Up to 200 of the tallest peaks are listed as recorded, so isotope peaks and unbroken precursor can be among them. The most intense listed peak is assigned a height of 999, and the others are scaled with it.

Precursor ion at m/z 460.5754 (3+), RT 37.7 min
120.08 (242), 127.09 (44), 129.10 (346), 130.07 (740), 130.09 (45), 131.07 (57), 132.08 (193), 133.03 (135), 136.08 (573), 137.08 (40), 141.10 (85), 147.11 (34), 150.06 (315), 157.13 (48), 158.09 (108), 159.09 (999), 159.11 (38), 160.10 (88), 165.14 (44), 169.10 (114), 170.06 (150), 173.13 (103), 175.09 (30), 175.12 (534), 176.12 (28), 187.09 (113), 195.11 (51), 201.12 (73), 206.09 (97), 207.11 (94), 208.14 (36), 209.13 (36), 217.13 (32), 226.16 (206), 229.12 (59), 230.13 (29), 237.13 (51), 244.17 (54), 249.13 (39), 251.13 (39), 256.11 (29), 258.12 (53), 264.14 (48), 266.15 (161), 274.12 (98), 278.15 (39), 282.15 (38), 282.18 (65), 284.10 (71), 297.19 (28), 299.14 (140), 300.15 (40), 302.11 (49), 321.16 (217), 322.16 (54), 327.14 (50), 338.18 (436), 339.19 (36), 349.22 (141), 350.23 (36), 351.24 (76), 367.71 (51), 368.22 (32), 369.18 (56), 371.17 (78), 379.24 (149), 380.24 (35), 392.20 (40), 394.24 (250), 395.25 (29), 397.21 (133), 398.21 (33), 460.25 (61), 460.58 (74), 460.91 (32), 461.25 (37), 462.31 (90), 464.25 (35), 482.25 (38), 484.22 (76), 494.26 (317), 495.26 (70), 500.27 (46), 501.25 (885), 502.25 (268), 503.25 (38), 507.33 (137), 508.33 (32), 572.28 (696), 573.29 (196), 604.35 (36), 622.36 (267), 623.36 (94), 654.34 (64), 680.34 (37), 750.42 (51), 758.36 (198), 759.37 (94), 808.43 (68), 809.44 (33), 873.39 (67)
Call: KPPAIDWAYYR (confident)
Calculated mass: 1378.7034 Da; Error: +0.7 ppm; Backbone bonds with an ion: 8 of 10; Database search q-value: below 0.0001; Protein match: ATP synthase peripheral stalk subunit d, mitochondrial (Atp5pd, Q9DCX2); Peptide ends: one end was not made by the enzyme; Stretches of unproven order: K1-P2, P3-A4
Peaks accounted for: imm(Y) at 136.08, imm(Y) isotope at 137.08, internal-PA-CO at 141.10, y(1)-NH3 at 158.09, imm(W) at 159.09, imm(W) isotope at 160.10, internal-PA at 169.10, y(1) at 175.12, y(1) isotope at 176.12, internal-PP at 195.11, internal-ID-CO at 201.12, b(2)-H2O at 208.14, b(2)-NH3 at 209.13, b(2) at 226.16, internal-ID at 229.12, internal-WA-CO at 230.13, y(3)^2+ at 251.13, internal-WA at 258.12, internal-PPA at 266.15, internal-DW-CO at 274.12, internal-PAI at 282.18, internal-YY-CO at 299.14, internal-DW at 302.11, y(2)-NH3 at 321.16, y(2)-NH3 isotope at 322.16, internal-YY at 327.14, y(2) at 338.18, y(2) isotope at 339.19, y(5)-NH3^2+ at 371.17, internal-PPAI at 379.24, internal-PPAI isotope at 380.24, b(4) at 394.24, b(4) isotope at 395.25, internal-PAID at 397.21, internal-PAID isotope at 398.21, prec^3+ at 460.58, prec^3+ isotope at 460.91, prec^3+ 2nd isotope at 461.25, y(3)-NH3 at 484.22, internal-PPAID at 494.26, internal-PPAID isotope at 495.26, y(3) at 501.25, y(3) isotope at 502.25, y(3) 2nd isotope at 503.25, b(5) at 507.33, b(5) isotope at 508.33, y(4) at 572.28, y(4) isotope at 573.29, b(6)-H2O at 604.35, b(6) at 622.36, b(6) isotope at 623.36, internal-PPAIDW at 680.34, y(5) at 758.36, y(5) isotope at 759.37, b(7) at 808.43, b(7) isotope at 809.44, y(6) at 873.39

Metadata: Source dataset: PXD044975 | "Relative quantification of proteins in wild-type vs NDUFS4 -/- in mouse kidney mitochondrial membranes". The sample was prepared from Mus musculus. Enzyme used for proteolysis: trypsin. MS2 spectra: HCD, acquired on Q Exactive HF.